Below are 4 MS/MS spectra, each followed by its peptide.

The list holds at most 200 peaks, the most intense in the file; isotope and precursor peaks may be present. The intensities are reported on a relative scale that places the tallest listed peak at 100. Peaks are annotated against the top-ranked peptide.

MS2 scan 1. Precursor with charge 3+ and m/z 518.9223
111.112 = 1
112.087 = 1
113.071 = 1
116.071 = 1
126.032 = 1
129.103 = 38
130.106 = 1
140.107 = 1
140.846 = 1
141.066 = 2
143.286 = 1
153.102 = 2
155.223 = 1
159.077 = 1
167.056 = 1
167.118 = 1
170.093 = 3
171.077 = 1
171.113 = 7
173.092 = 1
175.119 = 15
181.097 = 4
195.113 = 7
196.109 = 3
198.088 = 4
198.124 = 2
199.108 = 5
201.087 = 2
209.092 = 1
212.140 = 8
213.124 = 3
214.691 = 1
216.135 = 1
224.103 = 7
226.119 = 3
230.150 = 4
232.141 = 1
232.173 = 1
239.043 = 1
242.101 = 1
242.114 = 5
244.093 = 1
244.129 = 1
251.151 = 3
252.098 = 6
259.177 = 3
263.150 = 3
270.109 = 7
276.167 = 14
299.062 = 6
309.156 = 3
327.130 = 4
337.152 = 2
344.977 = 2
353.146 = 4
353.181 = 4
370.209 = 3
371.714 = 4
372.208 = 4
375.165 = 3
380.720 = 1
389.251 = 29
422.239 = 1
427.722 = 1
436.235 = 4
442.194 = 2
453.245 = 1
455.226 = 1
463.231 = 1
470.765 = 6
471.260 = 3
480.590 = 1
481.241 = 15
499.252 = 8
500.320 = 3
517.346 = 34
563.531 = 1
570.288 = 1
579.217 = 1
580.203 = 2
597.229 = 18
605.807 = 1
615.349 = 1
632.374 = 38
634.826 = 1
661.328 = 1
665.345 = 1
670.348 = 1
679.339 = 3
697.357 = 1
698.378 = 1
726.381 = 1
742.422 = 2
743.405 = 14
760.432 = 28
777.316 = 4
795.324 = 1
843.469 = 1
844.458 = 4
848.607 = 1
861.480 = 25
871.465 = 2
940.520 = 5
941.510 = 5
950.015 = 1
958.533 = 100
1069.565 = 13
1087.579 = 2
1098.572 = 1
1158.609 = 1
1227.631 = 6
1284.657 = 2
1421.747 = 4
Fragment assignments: 175.119 [y1], 276.167 [y2], 389.251 [y3], 259.177 [y4(2+)], 632.374 [y5], 760.432 [y6], 380.720 [y6(2+)], 861.480 [y7], 958.533 [y8], 1087.579 [y9], 1158.609 [y10], 230.150 [b2], 597.229 [b5], 795.324 [b7], 500.320 [y4-17], 615.349 [y5-17], 742.422 [y6-18], 743.405 [y6-17], 371.714 [y6-18(2+)], 372.208 [y6-17(2+)], 843.469 [y7-18], 844.458 [y7-17], 422.239 [y7-18(2+)], 940.520 [y8-18], 941.510 [y8-17], 470.765 [y8-18(2+)], 471.260 [y8-17(2+)], 1069.565 [y9-18], 1227.631 [y11-98], 212.140 [b2-18], 213.124 [b2-17], 370.209 [b4-98], 499.252 [b5-98], 579.217 [b5-18], 580.203 [b5-17], 697.357 [b7-98], 777.316 [b7-18], 171.113 [internal PT-28], 173.092 [internal AE-28], 181.097 [internal PT-18], 199.108 [internal PT], 201.087 [internal AE], 216.135 [internal DK-28], 239.043 [internal S(ph)A], 244.093 [internal QD], 244.129 [internal DK], 442.194 [internal PTQD], 570.288 [internal PTQDK], 112.087 [imm. R-17]
Candidate sequences:
1) KTS(ph)AEPTQDKLTR | 98%
Modified residues: phosphorylation on S3 | Theoretical neutral mass: 1553.7451 Da | Error: +0.0 ppm | Intensity explained: 66% | Cleavages seen: 11 of 12 | Residues whose order the peaks leave open: K1-T2

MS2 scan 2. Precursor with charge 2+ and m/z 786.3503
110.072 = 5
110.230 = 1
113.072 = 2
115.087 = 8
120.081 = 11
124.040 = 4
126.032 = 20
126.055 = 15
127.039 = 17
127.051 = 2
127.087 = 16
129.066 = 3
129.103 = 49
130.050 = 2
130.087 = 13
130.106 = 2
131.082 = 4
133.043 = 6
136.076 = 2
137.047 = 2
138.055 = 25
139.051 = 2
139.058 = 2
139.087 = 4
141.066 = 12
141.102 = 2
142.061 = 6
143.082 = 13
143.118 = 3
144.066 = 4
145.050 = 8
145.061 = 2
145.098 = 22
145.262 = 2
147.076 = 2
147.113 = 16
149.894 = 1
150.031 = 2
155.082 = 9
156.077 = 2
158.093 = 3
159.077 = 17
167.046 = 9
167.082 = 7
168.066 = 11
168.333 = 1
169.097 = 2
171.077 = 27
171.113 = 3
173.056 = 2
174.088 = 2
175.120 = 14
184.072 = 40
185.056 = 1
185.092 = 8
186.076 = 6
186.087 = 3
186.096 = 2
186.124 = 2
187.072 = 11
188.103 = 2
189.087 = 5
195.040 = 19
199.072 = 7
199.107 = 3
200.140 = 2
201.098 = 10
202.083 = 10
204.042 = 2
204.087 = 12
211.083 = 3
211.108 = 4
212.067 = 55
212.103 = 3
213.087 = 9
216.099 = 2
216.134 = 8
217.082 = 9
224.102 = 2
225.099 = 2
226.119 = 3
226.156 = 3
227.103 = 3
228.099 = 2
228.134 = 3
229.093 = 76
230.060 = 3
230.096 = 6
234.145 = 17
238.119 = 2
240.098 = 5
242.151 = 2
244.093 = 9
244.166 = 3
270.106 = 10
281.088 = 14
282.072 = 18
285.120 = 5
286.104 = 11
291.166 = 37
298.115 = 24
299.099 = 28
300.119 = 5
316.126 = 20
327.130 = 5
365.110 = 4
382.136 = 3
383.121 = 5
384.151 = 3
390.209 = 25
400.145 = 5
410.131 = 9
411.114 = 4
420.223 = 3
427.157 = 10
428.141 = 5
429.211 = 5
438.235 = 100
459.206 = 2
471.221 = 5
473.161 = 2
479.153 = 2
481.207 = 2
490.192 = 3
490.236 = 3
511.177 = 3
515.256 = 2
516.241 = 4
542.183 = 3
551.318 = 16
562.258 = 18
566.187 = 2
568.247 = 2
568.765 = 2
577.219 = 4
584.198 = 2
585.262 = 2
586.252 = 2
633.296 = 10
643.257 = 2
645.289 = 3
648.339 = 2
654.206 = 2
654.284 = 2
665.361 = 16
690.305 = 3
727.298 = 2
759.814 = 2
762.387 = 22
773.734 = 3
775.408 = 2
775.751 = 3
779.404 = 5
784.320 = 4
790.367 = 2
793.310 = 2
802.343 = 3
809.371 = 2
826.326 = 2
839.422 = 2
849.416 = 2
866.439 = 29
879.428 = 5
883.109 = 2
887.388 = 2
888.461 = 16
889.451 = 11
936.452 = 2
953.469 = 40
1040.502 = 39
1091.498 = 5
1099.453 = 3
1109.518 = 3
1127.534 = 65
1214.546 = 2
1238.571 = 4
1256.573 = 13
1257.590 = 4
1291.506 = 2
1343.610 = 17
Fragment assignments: 147.113 [y1], 234.145 [y2], 291.166 [y3], 438.235 [y4], 551.318 [y5], 665.361 [y6], 779.404 [y7], 390.209 [y7(2+)], 866.439 [y8], 953.469 [y9], 1040.502 [y10], 1127.534 [y11], 1256.573 [y12], 1343.610 [y13], 229.093 [b2], 316.126 [b3], 129.103 [y1-18], 130.087 [y1-17], 216.134 [y2-18], 420.223 [y4-18], 648.339 [y6-17], 849.416 [y8-17], 936.452 [y9-17], 1109.518 [y11-18], 1238.571 [y12-18], 211.083 [b2-18], 212.067 [b2-17], 298.115 [b3-18], 299.099 [b3-17], 427.157 [b4-18], 428.141 [b4-17], 201.098 [a2], 127.051 [internal GS-18], 145.061 [internal GS], 174.088 [internal NS-28], 184.072 [internal NS-18], 189.087 [internal SE-28], 199.072 [internal SE-18], 200.140 [internal NI-28], 202.083 [internal NS], 217.082 [internal SE], 228.134 [internal NI], 429.211 [internal SNNI], 120.081 [imm. F], 130.106 [y1-18 13C], 230.096 [b2 13C], 1257.590 [y12 13C]
Candidate sequences:
1) NNSESSSSNNIFGSK | 99%
Modified residues: none | Theoretical neutral mass: 1570.6859 Da | Error: +0.1 ppm | Intensity explained: 54% | Cleavages seen: 13 of 14 | Residues whose order the peaks leave open: none

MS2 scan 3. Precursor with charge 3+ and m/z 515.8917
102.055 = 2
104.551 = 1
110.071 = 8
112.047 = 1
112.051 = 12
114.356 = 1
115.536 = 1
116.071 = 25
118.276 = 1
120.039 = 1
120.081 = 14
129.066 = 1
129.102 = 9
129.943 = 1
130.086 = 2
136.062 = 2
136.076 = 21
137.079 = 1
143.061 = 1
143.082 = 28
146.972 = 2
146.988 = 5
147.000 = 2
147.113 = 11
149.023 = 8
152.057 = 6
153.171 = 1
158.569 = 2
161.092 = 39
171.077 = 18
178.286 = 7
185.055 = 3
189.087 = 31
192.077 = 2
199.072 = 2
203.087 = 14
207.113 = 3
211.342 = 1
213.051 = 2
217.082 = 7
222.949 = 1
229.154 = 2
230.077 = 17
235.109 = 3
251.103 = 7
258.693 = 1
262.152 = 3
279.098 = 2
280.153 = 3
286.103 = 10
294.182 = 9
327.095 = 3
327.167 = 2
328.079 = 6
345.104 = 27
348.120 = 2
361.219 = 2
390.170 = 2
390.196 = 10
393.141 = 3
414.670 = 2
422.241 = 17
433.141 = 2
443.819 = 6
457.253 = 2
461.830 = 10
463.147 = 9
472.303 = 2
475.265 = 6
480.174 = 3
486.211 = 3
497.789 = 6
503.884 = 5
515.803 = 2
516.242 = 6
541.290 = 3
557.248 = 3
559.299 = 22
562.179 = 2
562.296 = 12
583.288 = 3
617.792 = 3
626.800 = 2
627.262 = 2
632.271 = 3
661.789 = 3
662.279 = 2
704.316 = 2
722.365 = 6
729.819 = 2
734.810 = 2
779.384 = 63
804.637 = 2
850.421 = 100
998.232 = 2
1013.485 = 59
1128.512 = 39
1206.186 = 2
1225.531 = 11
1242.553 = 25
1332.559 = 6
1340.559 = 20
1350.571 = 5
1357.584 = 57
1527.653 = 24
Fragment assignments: 147.113 [y1], 294.182 [y2], 422.241 [y4], 559.299 [y5], 280.153 [y5(2+)], 722.365 [y6], 779.384 [y7], 390.196 [y7(2+)], 850.421 [y8], 1013.485 [y9], 1128.512 [y10], 1242.553 [y11], 1357.584 [y12], 729.819 [y13(2+)], 189.087 [b2], 129.102 [y1-18], 130.086 [y1-17], 1225.531 [y11-17], 1340.559 [y12-17], 171.077 [b2-18], 286.103 [b3-18], 161.092 [a2], 129.066 [internal AG], 199.072 [internal TD-18], 207.113 [internal YA-28], 217.082 [internal TD], 230.077 [internal DN], 235.109 [internal YA], 251.103 [internal DY-28], 279.098 [internal DY], 345.104 [internal DND], 393.141 [internal NDY], 110.071 [imm. H], 120.081 [imm. F], 136.076 [imm. Y], 137.079 [imm. Y 13C]
Candidate sequences:
1) STDNDYAGYHGAFK | 99%
Modified residues: none | Theoretical neutral mass: 1544.6532 Da | Error: +0.1 ppm | Intensity explained: 69% | Cleavages seen: 12 of 13 | Residues whose order the peaks leave open: G11-A12

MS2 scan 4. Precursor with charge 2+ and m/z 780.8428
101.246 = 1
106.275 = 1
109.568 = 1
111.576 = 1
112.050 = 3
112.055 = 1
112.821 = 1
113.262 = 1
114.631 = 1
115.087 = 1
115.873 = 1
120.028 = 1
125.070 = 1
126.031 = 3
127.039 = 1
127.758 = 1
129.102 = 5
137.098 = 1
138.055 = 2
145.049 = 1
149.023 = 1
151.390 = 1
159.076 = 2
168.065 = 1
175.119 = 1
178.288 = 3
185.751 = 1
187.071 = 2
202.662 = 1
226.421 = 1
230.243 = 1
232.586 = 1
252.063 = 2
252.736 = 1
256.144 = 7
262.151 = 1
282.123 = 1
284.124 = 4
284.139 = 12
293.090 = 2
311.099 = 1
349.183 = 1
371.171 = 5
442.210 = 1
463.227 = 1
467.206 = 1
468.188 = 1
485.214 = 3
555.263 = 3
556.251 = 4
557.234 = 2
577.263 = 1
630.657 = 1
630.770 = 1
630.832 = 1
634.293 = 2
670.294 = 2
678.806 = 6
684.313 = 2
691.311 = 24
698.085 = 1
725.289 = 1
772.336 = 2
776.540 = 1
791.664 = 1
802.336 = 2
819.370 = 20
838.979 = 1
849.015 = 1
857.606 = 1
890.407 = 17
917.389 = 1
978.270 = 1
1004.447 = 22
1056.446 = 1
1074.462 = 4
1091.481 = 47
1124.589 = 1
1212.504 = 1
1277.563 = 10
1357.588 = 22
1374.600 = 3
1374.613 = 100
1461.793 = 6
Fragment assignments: 175.119 [y1], 262.151 [y2], 349.183 [y3], 463.227 [y4], 577.263 [y5], 634.293 [y6], 691.311 [y7], 819.370 [y8], 890.407 [y9], 1004.447 [y10], 1091.481 [y11], 1277.563 [y12], 1374.613 [y13], 187.071 [b2], 284.124 [b3], 557.234 [b5], 1212.504 [b12], 802.336 [y8-17], 1074.462 [y11-17], 630.770 [y12-17(2+)], 1357.588 [y13-17], 678.806 [y13-18(2+)], 725.289 [b7-17], 159.076 [a2], 772.336 [p-17(2+)], 256.144 [internal PW-28], 284.139 [internal PW], 371.171 [internal PWS], 442.210 [internal APWS], 485.214 [internal PWSN], 556.251 [internal PWSNA], 684.313 [internal PWSNAQ]
Candidate sequences:
1) DAPWSNAQGGNNSSR | 99%
Modified residues: none | Theoretical neutral mass: 1559.6713 Da | Error: -0.2 ppm | Intensity explained: 82% | Cleavages seen: 13 of 14 | Residues whose order the peaks leave open: D1-A2

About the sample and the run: Derived from Exaiptasia diaphana. The sample: material: whole anemones; extract: TiO2 phosphopeptide enrichment after high pH fractionation. Digestion: trypsin. Fragment m/z values are singly charged equivalents where a charge could be assigned, and as recorded otherwise.